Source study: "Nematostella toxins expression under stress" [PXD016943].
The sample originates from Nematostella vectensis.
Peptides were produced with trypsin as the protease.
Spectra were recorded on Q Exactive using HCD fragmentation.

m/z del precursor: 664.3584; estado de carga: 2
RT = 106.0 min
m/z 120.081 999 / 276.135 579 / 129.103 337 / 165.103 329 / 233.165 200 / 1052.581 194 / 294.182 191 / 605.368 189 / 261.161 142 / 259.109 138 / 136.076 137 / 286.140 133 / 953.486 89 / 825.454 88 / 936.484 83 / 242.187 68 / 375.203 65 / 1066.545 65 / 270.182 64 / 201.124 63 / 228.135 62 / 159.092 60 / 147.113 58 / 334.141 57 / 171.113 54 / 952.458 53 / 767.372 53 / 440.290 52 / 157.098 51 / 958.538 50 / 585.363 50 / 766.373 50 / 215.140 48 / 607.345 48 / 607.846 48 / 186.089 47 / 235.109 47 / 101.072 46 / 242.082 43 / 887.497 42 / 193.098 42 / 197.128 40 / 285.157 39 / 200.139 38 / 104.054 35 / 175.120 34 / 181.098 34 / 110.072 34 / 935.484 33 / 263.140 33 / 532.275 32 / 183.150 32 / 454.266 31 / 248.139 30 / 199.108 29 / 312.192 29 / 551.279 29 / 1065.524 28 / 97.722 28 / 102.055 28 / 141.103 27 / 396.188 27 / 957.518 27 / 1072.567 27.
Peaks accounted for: 101.07 is imm Q | 120.08 is imm F | 136.08 is imm Y | 171.11 is int PT-CO | 181.10 is int PT-H2O | 186.09 is int QG | 197.13 is int TI-H2O | 199.11 is int PT | 200.14 is int QV-CO | 215.14 is int TI | 228.14 is int QV | 242.19 is int IK | 248.14 is a2 | 259.11 is b2-NH3 | 276.14 is b2 | 285.16 is int VQG | 294.18 is y2 | 312.19 is int PTI | 375.20 is b3 | 440.29 is int PTIK | 605.37 is y5 | 825.45 is y7 | 936.48 is y8-NH3 | 1052.58 is y9
Top candidate: FQVQGYPTIKF, 0.98
Chemical formula: C65H94N14O16
Intensity explained: 55%
Cleavages seen: 5 of 10
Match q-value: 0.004
Observed mass: 1326.702 Da
Peptide ends: one end was not made by the enzyme